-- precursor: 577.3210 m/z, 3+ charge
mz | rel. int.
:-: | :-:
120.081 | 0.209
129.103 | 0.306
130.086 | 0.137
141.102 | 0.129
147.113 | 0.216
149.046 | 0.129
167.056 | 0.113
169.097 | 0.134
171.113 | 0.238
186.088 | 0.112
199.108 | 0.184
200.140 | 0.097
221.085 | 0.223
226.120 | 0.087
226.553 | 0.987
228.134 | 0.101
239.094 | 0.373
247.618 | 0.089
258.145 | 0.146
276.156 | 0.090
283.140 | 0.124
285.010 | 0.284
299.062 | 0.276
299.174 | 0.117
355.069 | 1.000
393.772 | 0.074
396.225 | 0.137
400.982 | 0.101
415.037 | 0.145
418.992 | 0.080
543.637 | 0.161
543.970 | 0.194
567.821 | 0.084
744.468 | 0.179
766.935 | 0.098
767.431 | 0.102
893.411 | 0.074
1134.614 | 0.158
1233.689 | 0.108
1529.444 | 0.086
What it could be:
- TPANIVNEFNKIIEK	90%
Formula: C78H128N20O24
Calculated mass: 1728.9410 Da
Precursor mass error: +0.1 ppm
Intensity explained: 36%
Cleavages seen: 7 of 14
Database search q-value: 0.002
Protein: Tripartite tricarboxylate transporter substrate binding protein (Ferpe_0139, H9U9V1)
Organism: Fervidobacterium pennivorans
Ions assigned: 120.081 = Imm-F; 129.103 = y1-H2O; 130.086 = y1-NH3; 147.113 = y1; 171.113 = a2; 199.108 = b2; 258.145 = y2-H2O; 276.156 = y2; 283.140 = int(PAN); 299.174 = int(ANI); 396.225 = int(PANI); 543.637 = y14³⁺; 543.970 = y14³⁺ isotope; 567.821 = y9²⁺; 744.468 = y6; 1134.614 = y9; 1233.689 = y10

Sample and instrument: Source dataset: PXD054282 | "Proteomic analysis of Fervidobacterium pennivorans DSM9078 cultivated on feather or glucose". organism=Fervidobacterium pennivorans DSM 9078. Sample details: strain: DSM 9078; genome: CP003260. Protease for the digest: trypsin. Instrument of acquisition: Orbitrap Exploris 480.